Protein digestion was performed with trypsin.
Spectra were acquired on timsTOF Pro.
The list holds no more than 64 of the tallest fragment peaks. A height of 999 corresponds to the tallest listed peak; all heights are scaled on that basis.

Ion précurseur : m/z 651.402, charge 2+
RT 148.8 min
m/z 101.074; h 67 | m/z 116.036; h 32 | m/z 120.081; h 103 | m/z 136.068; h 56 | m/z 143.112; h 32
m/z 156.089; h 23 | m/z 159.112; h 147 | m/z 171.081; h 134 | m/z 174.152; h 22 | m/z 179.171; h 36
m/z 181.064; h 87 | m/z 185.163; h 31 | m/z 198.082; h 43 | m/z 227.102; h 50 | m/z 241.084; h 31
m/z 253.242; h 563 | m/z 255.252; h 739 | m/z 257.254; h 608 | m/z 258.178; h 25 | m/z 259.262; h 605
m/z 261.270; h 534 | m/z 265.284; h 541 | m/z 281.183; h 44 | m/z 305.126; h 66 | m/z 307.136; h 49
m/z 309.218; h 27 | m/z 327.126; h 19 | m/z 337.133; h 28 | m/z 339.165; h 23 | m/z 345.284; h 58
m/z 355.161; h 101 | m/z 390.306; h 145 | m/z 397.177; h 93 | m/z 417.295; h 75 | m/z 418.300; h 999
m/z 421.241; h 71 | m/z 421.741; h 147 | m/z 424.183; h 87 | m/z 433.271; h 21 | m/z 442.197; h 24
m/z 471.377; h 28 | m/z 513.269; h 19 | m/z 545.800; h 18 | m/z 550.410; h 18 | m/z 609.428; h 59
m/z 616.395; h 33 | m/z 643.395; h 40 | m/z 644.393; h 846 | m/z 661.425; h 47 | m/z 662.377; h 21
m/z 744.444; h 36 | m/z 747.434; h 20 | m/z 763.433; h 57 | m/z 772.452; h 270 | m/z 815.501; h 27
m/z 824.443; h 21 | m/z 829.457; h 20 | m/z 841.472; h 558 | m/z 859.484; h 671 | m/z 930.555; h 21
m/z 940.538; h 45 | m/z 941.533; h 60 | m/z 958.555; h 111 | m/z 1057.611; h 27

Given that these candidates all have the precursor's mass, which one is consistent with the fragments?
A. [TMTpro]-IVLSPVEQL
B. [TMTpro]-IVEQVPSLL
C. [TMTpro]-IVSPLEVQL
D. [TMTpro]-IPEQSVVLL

[TMTpro]-IPEQSVVLL, listed as D.

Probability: 0.95
Interpreted peaks:
355.161  internal PEQ
390.306  a1
418.300  b1
616.395  a3
644.393  b3
772.452  b4
841.472  b5-H2O
859.484  b5
930.555  a6
940.538  b6-H2O
941.533  b6-NH3
958.555  b6
1057.611  b7